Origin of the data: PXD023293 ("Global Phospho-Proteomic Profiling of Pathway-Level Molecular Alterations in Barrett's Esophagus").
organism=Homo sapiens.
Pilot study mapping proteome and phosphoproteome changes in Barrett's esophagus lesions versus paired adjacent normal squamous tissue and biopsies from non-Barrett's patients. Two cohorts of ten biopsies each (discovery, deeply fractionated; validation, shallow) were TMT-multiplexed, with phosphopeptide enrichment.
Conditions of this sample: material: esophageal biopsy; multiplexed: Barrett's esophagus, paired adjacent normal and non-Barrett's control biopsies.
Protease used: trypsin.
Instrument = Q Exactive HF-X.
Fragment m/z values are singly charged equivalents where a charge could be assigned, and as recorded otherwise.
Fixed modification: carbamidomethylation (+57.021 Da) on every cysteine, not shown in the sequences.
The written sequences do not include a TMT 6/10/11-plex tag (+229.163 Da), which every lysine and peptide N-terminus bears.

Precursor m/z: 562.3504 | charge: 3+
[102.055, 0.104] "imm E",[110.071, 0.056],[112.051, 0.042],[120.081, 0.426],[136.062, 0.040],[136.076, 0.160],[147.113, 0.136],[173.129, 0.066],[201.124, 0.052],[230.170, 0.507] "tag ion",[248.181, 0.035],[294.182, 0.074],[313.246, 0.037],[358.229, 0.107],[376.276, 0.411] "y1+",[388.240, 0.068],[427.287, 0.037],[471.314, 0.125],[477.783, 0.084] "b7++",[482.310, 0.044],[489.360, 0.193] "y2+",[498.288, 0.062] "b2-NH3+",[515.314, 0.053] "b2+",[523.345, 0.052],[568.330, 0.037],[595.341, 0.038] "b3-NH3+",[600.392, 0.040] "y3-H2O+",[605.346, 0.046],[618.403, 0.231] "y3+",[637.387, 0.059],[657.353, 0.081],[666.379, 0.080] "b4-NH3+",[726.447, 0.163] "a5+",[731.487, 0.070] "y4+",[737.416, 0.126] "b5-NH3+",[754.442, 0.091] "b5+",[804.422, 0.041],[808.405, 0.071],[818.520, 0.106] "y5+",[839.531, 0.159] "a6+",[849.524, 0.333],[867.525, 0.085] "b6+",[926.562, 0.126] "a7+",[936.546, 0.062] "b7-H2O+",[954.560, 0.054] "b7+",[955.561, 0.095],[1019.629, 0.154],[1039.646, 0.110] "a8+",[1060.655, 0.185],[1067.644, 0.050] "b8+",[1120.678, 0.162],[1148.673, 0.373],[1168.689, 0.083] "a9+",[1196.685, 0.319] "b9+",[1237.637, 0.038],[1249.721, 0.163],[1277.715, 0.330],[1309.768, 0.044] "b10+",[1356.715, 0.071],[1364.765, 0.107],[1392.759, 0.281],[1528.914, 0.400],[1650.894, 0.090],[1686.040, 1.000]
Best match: ERPAAISIEIK
Chance of being right: 99%
Calculated mass: 1684.0289 Da
Precursor mass error: +0.3 ppm
Backbone bonds with an ion: 7 of 10
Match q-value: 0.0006
Organism: Homo sapiens
Neutral mass: 1684.029 Da